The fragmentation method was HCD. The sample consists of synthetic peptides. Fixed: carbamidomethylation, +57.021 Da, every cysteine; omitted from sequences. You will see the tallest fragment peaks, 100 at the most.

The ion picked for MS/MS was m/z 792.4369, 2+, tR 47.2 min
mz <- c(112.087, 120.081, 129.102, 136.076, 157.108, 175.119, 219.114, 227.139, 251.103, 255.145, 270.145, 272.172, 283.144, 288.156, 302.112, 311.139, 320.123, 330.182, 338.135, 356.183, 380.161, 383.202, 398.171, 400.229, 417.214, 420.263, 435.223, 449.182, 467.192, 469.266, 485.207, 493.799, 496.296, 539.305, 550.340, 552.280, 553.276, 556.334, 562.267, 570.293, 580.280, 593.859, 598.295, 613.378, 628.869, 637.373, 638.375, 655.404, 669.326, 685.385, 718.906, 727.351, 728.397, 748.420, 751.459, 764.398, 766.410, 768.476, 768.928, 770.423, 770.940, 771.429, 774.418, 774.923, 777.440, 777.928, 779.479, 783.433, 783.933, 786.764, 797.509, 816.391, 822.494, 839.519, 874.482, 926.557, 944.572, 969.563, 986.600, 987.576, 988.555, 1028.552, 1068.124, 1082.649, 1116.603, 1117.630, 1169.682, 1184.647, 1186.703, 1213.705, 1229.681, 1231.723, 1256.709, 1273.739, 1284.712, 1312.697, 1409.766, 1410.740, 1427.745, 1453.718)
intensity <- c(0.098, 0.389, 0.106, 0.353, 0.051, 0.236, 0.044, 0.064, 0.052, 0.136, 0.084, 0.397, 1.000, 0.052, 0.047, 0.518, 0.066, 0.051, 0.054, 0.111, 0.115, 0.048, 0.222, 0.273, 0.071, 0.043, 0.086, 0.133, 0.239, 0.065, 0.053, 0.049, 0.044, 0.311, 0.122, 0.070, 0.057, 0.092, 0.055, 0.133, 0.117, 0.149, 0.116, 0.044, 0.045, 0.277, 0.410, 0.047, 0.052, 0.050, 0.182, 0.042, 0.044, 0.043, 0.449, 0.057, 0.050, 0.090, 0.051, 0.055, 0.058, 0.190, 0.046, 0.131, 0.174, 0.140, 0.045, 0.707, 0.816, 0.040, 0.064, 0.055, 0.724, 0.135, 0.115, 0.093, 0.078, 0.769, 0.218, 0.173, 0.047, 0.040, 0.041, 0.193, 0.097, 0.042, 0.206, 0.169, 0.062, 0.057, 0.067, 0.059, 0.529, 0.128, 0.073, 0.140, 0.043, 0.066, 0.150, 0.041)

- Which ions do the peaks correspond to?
  112.087 (immonium R-NH3), 120.081 (immonium F), 136.076 (immonium Y), 157.108 (y1-H2O), 175.119 (y1), 219.114 (int FA), 251.103 (int YS), 255.145 (y2-NH3), 270.145 (int SSL-H2O), 272.172 (y2), 283.144 (a2), 288.156 (int SSL), 311.139 (b2), 320.123 (int YSS-H2O), 338.135 (int YSS), 380.161 (b3-H2O), 383.202 (y3-NH3), 398.171 (b3), 400.229 (y3), 420.263 (y7 2+), 435.223 (int SSLF), 467.192 (b4-H2O), 485.207 (b4), 493.799 (y8 2+), 539.305 (y4-NH3), 550.340 (y9 2+), 556.334 (y4), 570.293 (a5), 580.280 (b5-H2O), 593.859 (y10 2+), 598.295 (b5), 628.869 (y11-NH3 2+), 637.373 (y11 2+), 638.375 (y5-NH3), 655.404 (y5), 718.906 (y12 2+), 727.351 (b6-H2O), 751.459 (y6-NH3), 768.476 (y6), 783.433 (precursor-H2O 2+), 783.933 (precursor-NH3 2+), 816.391 (b7), 822.494 (y7-NH3), 839.519 (y7), 969.563 (y8-NH3), 986.600 (y8), 1028.552 (b9), 1082.649 (y9-NH3), 1169.682 (y10-NH3), 1184.647 (b10), 1186.703 (y10), 1256.709 (y11-NH3), 1273.739 (y11), 1284.712 (a11), 1312.697 (b11), 1409.766 (b12)

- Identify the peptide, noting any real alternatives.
  FYSSLFALVRQPR
Conf.: confident

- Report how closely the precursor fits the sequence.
  Computed m/z 792.4383, giving -1.7 ppm error.

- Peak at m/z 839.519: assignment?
  The ion y7 accounts for m/z 839.519: the last 7 residues (ALVRQPR), charge 1+.

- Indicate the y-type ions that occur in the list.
  y1, y2, y3, y4, y5, y6, y7, y8, y9, y10, y11 and y12.